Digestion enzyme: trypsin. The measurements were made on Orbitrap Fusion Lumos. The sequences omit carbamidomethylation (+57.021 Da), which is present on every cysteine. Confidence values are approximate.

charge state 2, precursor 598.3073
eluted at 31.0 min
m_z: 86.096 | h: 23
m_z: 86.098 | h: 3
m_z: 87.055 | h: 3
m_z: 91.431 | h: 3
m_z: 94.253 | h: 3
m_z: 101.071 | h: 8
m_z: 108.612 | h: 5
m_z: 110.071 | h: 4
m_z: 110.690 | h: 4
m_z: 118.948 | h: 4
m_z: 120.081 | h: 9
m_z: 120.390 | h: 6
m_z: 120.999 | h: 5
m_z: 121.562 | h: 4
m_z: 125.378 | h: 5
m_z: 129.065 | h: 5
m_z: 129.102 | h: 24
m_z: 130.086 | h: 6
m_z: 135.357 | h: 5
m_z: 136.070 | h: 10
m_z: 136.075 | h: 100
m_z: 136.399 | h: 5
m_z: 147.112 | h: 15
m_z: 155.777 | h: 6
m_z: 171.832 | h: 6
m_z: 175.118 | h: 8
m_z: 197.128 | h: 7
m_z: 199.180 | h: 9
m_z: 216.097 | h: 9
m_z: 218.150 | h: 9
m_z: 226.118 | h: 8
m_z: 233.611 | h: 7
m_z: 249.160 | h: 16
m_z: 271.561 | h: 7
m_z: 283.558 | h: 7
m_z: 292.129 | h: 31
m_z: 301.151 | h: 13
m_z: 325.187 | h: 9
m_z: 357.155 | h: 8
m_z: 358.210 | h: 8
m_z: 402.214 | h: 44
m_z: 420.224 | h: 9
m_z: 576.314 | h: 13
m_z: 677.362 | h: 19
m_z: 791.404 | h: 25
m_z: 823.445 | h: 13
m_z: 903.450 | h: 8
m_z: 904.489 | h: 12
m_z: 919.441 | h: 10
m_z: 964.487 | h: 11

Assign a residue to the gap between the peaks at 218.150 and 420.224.
The peaks are 202.074 apart, matching tryptophan (W) with oxidation with residue mass 202.074.

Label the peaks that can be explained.
147.112 (y1+ +K) | 218.150 (y2+ +A) | 420.224 (y3+ +W[Oxidation]) | 576.314 (y5+ +GV) | 677.362 (y6+ +T) | 791.404 (y7+ +N) | 904.489 (y8+ +L) | 129.065 (b2+ +AG) | 292.129 (b3+ +Y) | 129.102 (y1-H2O+) | 130.086 (y1-NH3+) | 402.214 (y3-H2O+) | 101.071 (a2+) | 216.097 (int(NT)) | 86.096 (immonium L/I) | 87.055 (immonium N) | 136.075 (immonium Y)

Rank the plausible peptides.
AGYLNTGVW[Oxidation]AK (90%)